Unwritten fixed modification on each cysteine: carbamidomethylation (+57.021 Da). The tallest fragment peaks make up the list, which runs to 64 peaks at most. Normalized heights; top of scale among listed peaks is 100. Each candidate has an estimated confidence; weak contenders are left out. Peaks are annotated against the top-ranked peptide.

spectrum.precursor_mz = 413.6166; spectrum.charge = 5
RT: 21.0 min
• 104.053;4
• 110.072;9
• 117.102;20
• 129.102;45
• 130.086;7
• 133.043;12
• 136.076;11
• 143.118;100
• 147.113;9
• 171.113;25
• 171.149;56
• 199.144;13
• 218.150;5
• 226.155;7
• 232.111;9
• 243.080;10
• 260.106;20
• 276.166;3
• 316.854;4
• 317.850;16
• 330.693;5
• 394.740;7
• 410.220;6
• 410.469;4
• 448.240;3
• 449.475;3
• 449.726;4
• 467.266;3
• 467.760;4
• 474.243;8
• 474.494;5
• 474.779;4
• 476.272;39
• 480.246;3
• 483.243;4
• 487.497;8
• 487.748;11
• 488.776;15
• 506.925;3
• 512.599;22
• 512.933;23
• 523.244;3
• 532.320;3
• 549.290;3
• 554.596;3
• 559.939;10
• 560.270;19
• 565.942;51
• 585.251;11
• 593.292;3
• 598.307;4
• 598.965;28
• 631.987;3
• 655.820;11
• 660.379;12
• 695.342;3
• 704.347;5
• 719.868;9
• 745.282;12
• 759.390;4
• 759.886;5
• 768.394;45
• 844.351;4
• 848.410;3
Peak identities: a2 143.118, int(VV-28) 171.149, y13^3 565.942, y1-18 129.102, y12^2 768.394, y7^2 476.272, y14^3 598.965, b2 171.113, y12^3 iso1 512.933, y12^3 512.599, int(VC) 260.106, y7^3 317.850, int(VV) 199.144, immonium C(cam) 133.043, y5 660.379, immonium Y 136.076, y10^2 655.820, int(PKDED) 585.251, y11^2 719.868, int(VC-28) 232.111, y1 147.113, int(PK) 226.155, y1-17 130.086, y6^2 394.740, y12-17^2 759.886, y5^2 330.693, y7-17^2 467.760, y12-18^2 759.390, y9^2 598.307, y7-18^2 467.266, y15^3 631.987, y11^3 480.246, y13^2 848.410, y4 532.320
Rank 1: AVVVCPKDEDYKQRTQK - 0.99
PTMs: only the fixed ones; Calculated mass: 2063.0470 Da; Bond coverage: 12 of 16; Protein match: Heterogeneous nuclear ribonucleoprotein U (HNRNPU, Q00839); Protein positions: 603-619; Neutral mass: 2063.047 Da; Residues whose order the peaks leave open: A1-V2, E9-D10, R14-Q16

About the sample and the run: Sample organism: Homo sapiens. Digestion: trypsin. Fragmentation by HCD.